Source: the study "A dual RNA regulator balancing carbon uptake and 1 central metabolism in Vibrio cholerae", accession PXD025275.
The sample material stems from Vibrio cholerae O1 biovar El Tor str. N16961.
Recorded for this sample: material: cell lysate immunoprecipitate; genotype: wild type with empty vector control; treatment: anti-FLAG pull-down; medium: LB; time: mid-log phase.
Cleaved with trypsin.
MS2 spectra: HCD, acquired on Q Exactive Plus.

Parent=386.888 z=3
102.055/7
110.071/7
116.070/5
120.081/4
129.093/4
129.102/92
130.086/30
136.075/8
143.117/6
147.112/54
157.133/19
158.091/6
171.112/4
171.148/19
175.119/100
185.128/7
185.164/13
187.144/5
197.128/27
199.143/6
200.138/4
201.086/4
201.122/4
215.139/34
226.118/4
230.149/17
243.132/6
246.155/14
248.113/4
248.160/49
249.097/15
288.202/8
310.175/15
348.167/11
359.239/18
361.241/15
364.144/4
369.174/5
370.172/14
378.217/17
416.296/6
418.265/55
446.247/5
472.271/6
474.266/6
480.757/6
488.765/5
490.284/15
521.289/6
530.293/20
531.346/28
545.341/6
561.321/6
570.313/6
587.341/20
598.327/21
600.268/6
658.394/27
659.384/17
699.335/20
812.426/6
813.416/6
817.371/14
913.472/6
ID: VVRNEAELTK, 99%
Modified residues: none | Matched intensity: 37% | Backbone bonds with an ion: 7 of 9 | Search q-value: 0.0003 | Species: Vibrio cholerae | Order not shown by the fragments: R3-E5
Marked peaks:
102.055  immonium E
116.070  y2-NH3++
129.102  y1-H2O+
130.086  y1-NH3+
147.112  y1+
171.148  a2+
199.143  b2+
230.149  y2-H2O+
248.160  y2+
361.241  y3+
472.271  y4-H2O+
480.757  y8++
490.284  y4+
521.289  y9-H2O++
530.293  y9++
561.321  y5+
598.327  b5+